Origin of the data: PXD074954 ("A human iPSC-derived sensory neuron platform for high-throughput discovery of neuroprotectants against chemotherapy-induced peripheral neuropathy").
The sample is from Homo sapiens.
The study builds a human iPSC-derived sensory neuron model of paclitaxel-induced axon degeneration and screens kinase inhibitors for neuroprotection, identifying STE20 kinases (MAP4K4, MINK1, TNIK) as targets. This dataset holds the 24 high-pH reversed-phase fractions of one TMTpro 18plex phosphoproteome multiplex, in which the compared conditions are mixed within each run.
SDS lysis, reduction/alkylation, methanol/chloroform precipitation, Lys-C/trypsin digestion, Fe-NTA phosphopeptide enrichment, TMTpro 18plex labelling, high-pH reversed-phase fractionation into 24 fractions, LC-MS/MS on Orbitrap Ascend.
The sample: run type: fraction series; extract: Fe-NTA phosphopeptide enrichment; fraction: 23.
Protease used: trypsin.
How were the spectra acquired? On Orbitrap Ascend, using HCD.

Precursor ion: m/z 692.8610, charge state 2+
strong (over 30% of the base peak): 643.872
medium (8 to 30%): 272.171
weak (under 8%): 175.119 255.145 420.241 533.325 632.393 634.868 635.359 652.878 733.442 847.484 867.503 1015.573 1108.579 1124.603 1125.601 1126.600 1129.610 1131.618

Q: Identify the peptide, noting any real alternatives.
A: (tmtpro)-DIVTNVS(ph)PR (99%)

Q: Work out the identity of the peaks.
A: 175.119 y1+, 255.145 y2-NH3+, 272.171 y2+, 420.241 b1+, 533.325 b2+, 632.393 b3+, 643.872 precursor-H3PO4++, 733.442 b4+, 847.484 b5+, 867.503 y8-H3PO4+, 1015.573 b7-H3PO4+

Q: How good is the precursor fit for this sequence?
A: The mass error is -0.7 ppm, as the calculated m/z is 692.8615.

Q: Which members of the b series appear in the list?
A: b1, b2, b3, b4 and b5.

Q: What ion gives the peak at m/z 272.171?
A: The peak at m/z 272.171 is y2+: the last 2 residues (PR), charge 1+.